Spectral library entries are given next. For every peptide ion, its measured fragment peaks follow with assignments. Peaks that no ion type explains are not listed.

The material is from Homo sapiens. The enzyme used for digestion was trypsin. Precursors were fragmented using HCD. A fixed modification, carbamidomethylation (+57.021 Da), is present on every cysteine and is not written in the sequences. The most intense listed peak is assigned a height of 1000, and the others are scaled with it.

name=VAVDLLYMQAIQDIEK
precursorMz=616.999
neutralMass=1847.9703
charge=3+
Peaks
816.447  1000 <y7>
745.410  738 <y6>
136.076  679 <imm Y>
632.326  574 <y5>
927.480  486 <y8-NH3>
171.113  409 <b2>
504.268  400 <y4>
399.224  369 <AVDL internal>
944.506  348 <y8>
615.299  327 <y5-NH3>
611.378  309 <b6>
357.177  309 <IQD internal>
143.118  306 <a2>
342.203  294 <DLL internal>
328.187  269 <VDL internal>
229.119  259 <DL internal>
1075.546  254 <y9>
244.093  247 <QD internal>
774.440  235 <b7>
286.141  226 <AVD internal>
389.240  221 <y3>
428.214  221 <AIQD internal>
260.107  211 <MQ internal>
276.156  203 <y2>
463.751  184 <y8-H2O++>
258.145  178 <y2-H2O>
201.124  177 <DL-CO internal>
614.316  174 <y5-H2O>
1238.612  168 <y10>
498.293  166 <b5>
147.113  153 <y1>
441.273  143 <VDLL internal>
385.209  132 <b4>
277.156  125 <LY internal>
ID confidence: confident

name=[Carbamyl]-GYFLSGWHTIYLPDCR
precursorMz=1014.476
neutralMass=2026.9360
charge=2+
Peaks
335.150  1000 <y2>
136.076  581 <imm Y>
120.081  505 <imm F>
264.098  406 <b2>
411.167  406 <b3>
110.071  320 <imm H>
1037.510  247 <y8>
547.230  235 <y4>
823.378  207 <y6>
175.119  165 <y1>
936.464  162 <y7>
1174.567  138 <y9>
530.203  123 <y4-NH3>
524.252  108 <b4>
660.314  102 <y5>
383.171  85 <a3>
159.092  82 <imm W>
239.114  78 <HT internal>
236.103  65 <a2>
318.124  64 <y2-NH3>
324.146  40 <WH internal>
1504.699  38 <y12>
201.124  35 <LS internal>
650.295  35 <b6-H2O>
352.200  30 <HTI internal>
158.093  28 <y1-NH3>
1417.679  27 <y11>
112.087  26 <imm R-NH3>
1074.480  26 <b9-H2O>
133.043  26 <imm C(cam)>
ID confidence: confident

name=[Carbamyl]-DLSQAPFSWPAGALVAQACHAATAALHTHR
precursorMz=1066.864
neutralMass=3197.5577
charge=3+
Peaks
1062.547  1000 <y21++>
1321.665  876 <y25++ M+1>
272.124  673 <b2>
341.145  527 <b3-H2O>
1321.163  435 <y25++>
175.119  387 <y1>
341.218  382 <GALV internal>
558.253  318 <b5>
1615.788  292 <y15>
332.160  287 <PFS internal>
469.204  287 <b4-H2O>
359.156  253 <b3>
1185.619  224 <y11>
216.098  219 <SQ internal>
977.529  211 <y9>
978.500  194 <y19++>
1155.590  191 <y22++>
1356.682  188 <y26++>
245.129  184 <PF internal>
550.285  183 <y4>
487.214  179 <b4>
314.150  178 <PFS-H2O internal>
1048.561  177 <y10>
1544.752  166 <y14>
1345.652  156 <y12>
410.239  155 <PAGAL internal>
1416.698  151 <y13>
297.155  145 <QAP internal>
217.133  140 <PF-CO internal>
ID confidence: confident